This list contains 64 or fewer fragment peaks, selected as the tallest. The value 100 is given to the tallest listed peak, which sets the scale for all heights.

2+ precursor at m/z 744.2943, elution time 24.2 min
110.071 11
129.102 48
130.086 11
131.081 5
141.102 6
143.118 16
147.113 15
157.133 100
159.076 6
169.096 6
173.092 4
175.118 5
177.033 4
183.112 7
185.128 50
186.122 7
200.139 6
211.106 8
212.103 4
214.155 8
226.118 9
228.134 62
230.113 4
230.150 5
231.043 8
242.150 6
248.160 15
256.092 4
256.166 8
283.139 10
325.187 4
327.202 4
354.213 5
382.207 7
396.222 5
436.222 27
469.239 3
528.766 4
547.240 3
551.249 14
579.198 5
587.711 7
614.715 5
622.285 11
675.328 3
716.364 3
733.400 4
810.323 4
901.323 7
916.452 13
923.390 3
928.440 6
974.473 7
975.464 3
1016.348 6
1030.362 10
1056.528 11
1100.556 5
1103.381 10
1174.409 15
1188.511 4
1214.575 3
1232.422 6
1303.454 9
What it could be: {"AIASDC(+305.07)ADGMTK": "90%"}
Chemical formula: C56H94N16O25S3
Precursor mass error: +0.2 ppm
Explained intensity: 49%
Cleavages seen: 8 of 11
Neutral mass: 1486.574 Da
Stretches of unproven order: A1-I2, S4-D5, G9-M10
Annotated peaks: 157.13 (a2); 185.13 (b2); 129.10 (y1-H2O); 436.22 (y4); 147.11 (y1); 248.16 (y2); 551.25 (y5); 130.09 (y1-NH3); 622.29 (y6); 1030.36 (y7); 1303.45 (y10); 256.17 (b3); 159.08 (internal AS); 1232.42 (y9); 230.15 (y2-H2O); 131.08 (internal AS-CO); 325.19 (b4-H2O)

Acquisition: The material is from Escherichia coli. Proteins were subjected to digestion with trypsin. Data were collected with HCD fragmentation on Q Exactive.